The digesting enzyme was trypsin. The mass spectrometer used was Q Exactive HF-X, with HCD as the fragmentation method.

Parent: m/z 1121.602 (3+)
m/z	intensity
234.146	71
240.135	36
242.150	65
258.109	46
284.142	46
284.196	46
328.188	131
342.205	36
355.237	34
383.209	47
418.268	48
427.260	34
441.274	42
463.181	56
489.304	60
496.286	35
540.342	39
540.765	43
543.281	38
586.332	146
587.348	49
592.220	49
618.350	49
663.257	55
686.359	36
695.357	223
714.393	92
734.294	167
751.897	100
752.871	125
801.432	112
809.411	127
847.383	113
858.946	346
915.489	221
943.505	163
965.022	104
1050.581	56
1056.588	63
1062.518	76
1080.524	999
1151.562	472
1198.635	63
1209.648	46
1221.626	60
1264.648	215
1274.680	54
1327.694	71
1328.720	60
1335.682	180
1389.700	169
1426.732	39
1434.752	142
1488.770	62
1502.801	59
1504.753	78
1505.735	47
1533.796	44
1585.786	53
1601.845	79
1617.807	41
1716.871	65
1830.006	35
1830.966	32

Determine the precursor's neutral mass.
3361.784 Da, the result of (m/z minus 1.00728) times 3.

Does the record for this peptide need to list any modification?
No reportable modification.

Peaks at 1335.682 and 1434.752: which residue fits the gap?
Gap 99.070: valine (V), residue mass 99.068.

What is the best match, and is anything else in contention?
VLDPASSDFTRLSVLDLVVALAPYSDEAAISK (probable)

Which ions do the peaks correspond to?
y2	234.146
internal-VAL	284.196
b3	328.188
internal-LDL	342.205
internal-VALA	355.237
y4	418.268
internal-DLVV	427.260
internal-VLDL	441.274
internal-PYSD	463.181
y5	489.304
y10²⁺	540.765
y6	618.350
b13²⁺	695.357
b15²⁺	801.432
b16²⁺	858.946
b17²⁺	915.489
b18²⁺	965.022
y10-H2O	1062.518
y10	1080.524
y11	1151.562
y12	1264.648
y13	1335.682
b13	1389.700
y14	1434.752
b14	1488.770
b15	1601.845
b16	1716.871